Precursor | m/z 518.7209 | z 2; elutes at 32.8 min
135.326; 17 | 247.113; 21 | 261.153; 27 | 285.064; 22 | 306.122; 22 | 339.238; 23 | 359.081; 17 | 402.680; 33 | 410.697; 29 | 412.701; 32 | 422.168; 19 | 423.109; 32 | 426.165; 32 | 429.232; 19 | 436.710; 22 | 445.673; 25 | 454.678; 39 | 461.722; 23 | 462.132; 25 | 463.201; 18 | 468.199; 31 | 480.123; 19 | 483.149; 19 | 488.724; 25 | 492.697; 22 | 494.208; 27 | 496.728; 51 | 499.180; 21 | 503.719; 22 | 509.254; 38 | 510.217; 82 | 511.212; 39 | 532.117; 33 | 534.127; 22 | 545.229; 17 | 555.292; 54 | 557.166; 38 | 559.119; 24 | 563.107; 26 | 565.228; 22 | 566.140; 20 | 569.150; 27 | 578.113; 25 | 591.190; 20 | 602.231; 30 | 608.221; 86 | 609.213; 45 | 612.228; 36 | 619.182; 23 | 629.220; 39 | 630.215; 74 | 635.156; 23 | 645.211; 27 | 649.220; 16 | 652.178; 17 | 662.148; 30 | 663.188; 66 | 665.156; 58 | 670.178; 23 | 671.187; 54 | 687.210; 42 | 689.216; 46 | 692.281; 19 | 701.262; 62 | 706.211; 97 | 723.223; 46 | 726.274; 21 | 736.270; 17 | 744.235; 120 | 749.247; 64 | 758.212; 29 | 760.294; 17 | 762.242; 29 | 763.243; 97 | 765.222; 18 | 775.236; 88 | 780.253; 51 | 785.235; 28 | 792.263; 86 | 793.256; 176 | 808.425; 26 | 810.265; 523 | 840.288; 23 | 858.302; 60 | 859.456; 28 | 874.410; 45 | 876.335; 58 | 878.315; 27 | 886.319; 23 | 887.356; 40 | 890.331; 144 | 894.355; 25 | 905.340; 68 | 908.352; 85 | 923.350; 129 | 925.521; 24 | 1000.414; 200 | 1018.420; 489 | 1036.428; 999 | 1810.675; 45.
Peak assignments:
261.153 y(3) +GGK
555.292 y(5) +FF
723.223 y(6) +D[Cation:Fe]
810.265 y(7) +S
923.350 y(8) +L
629.220 b(5)
890.331 b(8) +FGG
706.211 y(6)-NH3
792.263 y(7)-H2O
905.340 y(8)-H2O
1036.428 p
ID: LLSDFFGGK with an iron(III) ion in place of three protons (+52.911 Da); the site is not settled (90%)
Source protein: non-chaperonin molecular chaperone ATPase (PDIGIT_LOCUS2044, A0A9W4U319)
Location: 353-361
Protein's organism: Periconia digitata
Precursor neutral mass: 1035.427 Da

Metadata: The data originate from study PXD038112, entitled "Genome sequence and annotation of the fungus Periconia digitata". Sample from Periconia digitata. Sample conditions: strain: Y3 (CNCM I-4278); material: mycelium. Proteins were digested with trypsin. Run on timsTOF Pro.